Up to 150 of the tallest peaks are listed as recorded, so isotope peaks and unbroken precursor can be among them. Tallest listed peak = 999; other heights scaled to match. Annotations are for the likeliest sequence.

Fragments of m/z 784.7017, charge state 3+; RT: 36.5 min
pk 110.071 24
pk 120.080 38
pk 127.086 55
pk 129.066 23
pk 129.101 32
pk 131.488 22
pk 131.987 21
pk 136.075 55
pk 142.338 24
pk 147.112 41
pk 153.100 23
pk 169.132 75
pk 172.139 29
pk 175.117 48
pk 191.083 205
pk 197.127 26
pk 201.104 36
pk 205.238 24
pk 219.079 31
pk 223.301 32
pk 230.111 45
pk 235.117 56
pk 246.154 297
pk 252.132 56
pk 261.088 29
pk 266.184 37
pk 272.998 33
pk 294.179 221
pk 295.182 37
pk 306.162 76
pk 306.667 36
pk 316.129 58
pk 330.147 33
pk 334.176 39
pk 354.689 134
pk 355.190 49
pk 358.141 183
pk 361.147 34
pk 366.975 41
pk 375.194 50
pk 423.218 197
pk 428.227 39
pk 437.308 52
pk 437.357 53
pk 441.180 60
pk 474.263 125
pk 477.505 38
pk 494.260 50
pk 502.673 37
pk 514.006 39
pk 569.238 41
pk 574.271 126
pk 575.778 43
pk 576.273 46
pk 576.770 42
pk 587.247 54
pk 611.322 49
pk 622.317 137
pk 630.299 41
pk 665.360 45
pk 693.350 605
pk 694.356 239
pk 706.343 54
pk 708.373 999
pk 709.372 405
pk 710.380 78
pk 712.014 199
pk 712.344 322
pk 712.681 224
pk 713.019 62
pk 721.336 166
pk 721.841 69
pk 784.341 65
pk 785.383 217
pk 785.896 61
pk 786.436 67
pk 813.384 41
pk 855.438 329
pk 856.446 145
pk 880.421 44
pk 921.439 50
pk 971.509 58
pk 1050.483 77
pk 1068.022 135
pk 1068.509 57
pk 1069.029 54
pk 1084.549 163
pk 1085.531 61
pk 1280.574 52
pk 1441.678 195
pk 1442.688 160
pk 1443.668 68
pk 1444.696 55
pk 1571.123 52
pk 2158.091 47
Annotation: 110.071 is imm(H), 120.080 is imm(F), 129.066 is int. AG, 169.132 is int. PV-CO, 175.117 is y1, 191.083 is a2, 197.127 is int. PV, 219.079 is b2, 230.111 is int. TQ, 235.117 is int. PH, 246.154 is y2, 252.132 is b3-CH4SO, 261.088 is int. ME, 294.179 is int. PPV, 295.182 is int. PPV isotope, 306.162 is y5^2, 306.667 is y5^2 isotope, 316.129 is b3, 354.689 is y6^2, 355.190 is y6^2 isotope, 358.141 is int. PME, 375.194 is y3, 423.218 is int. PPVE, 428.227 is y7^2, 474.263 is y4, 494.260 is int. PPVEA, 587.247 is int. PMETQ, 611.322 is y5, 708.373 is y6, 709.372 is y6 isotope, 710.380 is y6 2nd isotope, 712.014 is y20^3, 712.344 is y12-H2O^2, 721.336 is y12^2, 721.841 is y12^2 isotope, 855.438 is y7, 856.446 is y7 isotope, 1084.549 is y9, 1441.678 is y12, 1442.688 is y12 isotope
Best hit: M[+15.9949]APPVEAGAAPMETQFPHVEAR (99%)
Mods: oxidation on M1; Calculated mass: 2351.1038 Da; From protein: Testis-expressed protein 13A (TEX13A, Q9BXU3); Protein's organism: Homo sapiens; Precursor neutral mass: 2351.083 Da; Order not fixed by the main ion series: M1-A2, P4-A10, P11-E13, T14-Q15

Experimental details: The sample comes from Homo sapiens. Fragment ions were generated by HCD.